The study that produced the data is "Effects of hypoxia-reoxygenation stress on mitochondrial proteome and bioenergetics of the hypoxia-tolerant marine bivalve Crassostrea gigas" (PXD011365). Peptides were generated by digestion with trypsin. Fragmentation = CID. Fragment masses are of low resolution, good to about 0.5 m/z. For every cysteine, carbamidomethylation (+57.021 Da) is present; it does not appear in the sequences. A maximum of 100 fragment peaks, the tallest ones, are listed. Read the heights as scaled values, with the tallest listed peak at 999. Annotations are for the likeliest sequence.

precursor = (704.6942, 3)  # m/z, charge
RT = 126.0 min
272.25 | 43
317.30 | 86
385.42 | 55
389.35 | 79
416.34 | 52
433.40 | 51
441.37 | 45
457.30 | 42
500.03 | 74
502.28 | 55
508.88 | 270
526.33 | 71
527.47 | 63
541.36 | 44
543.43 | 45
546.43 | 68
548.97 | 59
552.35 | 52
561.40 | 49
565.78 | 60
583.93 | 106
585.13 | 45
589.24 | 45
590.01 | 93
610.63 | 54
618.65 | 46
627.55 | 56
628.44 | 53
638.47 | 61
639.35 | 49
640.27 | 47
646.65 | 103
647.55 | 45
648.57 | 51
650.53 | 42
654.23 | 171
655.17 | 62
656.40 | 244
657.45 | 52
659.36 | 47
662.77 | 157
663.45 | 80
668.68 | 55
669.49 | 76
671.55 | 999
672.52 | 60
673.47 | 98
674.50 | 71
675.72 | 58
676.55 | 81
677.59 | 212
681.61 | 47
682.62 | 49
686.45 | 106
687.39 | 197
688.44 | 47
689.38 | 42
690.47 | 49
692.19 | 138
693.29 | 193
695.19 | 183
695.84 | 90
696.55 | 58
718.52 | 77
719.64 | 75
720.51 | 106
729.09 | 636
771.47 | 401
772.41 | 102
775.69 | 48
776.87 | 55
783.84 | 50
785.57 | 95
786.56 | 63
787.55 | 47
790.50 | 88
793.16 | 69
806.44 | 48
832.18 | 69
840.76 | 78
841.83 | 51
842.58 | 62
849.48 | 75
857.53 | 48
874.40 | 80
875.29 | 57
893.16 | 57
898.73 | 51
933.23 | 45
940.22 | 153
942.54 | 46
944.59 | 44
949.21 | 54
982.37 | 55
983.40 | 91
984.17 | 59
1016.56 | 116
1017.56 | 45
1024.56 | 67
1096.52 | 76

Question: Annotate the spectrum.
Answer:
508.88: y9^2+
526.33: b5-NH3
546.43: y5
656.40: b6
657.45: b6 isotope
659.36: y6-H2O
671.55: y12^2+
729.09: y13^2+
771.47: b7
772.41: b7 isotope
785.57: y14^2+
790.50: y7
849.48: y15^2+
940.22: b17^2+
983.40: b18^2+
1016.56: y9
1017.56: y9 isotope
1096.52: b10

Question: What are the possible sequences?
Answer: VDLSQLDPNNPELMLQASK
Chance of being right: 99%
Alternative assignments: nothing close

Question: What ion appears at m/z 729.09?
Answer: The peak at m/z 729.09 belongs to y13^2+, i.e. the last 13 residues (DPNNPELMLQASK), charge 2+.